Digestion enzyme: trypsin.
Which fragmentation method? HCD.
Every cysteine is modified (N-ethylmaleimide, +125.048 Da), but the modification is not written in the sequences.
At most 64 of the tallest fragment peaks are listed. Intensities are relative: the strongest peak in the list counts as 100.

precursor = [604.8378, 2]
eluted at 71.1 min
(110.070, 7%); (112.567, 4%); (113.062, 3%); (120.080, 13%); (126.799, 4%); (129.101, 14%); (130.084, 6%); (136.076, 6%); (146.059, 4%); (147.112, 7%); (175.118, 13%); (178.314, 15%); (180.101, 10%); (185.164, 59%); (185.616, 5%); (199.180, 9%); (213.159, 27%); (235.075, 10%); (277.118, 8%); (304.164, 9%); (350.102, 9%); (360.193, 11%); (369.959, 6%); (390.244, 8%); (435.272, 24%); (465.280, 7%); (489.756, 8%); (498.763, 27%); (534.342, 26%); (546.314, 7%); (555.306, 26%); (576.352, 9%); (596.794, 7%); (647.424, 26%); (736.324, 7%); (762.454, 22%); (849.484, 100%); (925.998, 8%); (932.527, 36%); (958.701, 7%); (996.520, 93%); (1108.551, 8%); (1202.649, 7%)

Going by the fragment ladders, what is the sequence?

Precursor m/z 604.8378 at 2+ works out to 1207.661 Da neutral mass.

Reading the y ions from the C-terminus, with water plus a proton (19.018) as the start:
y1 175.118: +156.100 = R
y3 435.272: +260.154 = a gap (could be F + L/I, in either order)
y4 534.342: +99.070 = V
y5 647.424: +113.082 = L/I
y6 762.454: +115.030 = D
y7 849.484: +87.030 = S
y8 996.520: +147.036 = M(+15.99)
Gap from the last y ion to MH+: 212.15 = a gap (could be L/I + V, in either order)

In the b series, reading runs from the N-terminus and begins at a proton (1.007):
b2 213.159: +212.152 = a gap (could be L/I + V, in either order)
b3 360.193: +147.034 = M(+15.99)

Together the steps give [212.152 Da]M(ox)SDLV[260.154 Da]R, with each open stretch written as its mass. I and L are not distinguished.

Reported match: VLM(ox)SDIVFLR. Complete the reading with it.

Gap 212.152 -> VL (212.152)
Gap 260.154 -> FL (260.152)
Total: 1207.663 Da calculated, 1207.661 Da from the precursor.

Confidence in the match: 99%
Annotation: 120.080 imm. F; 175.118 y1; 185.164 a2; 213.159 b2; 235.075 int. M(ox)S; 350.102 int. M(ox)SD; 360.193 b3; 435.272 y3; 489.756 y8-H2O^2; 498.763 y8^2; 534.342 y4; 555.306 y9^2; 647.424 y5; 762.454 y6; 849.484 y7; 932.527 y8-CH4SO; 996.520 y8